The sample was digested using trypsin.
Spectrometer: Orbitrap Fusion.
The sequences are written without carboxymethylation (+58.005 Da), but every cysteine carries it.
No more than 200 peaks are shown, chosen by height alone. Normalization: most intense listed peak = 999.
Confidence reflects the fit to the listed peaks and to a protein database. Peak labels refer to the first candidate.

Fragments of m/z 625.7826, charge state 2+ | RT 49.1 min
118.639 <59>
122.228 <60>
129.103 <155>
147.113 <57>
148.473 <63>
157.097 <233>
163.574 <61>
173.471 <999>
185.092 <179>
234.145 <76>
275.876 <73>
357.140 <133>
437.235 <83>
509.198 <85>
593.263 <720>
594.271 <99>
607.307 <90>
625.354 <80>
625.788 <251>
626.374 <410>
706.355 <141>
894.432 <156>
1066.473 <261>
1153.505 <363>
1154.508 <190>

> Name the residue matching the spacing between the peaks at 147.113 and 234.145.
They sit 87.032 apart, and that matches serine (S) (residue mass 87.032).

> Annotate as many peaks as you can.
y1 +K at 147.113 | y2 +S at 234.145 | y5 +PTC at 593.263 | y8 +STL at 894.432 | y10 +GD at 1066.473 | y11 +S at 1153.505 | b2 +PS at 185.092 | b4 +GD at 357.140 | y1-H2O at 129.103 | a2 at 157.097 | y5 13C at 594.271 | y11 13C at 1154.508

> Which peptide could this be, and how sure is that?
PSGDSTLPTCSK (almost certain, 99%)

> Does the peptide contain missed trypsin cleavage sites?
No.

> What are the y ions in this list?
y1, y2, y5, y8, y10 and y11.

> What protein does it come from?
Nucleolar protein 58 (NOP58, Q9Y2X3), residues 430 to 441.

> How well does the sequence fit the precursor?
The theoretical value, m/z 625.7821, yields a relative error of +0.8 ppm.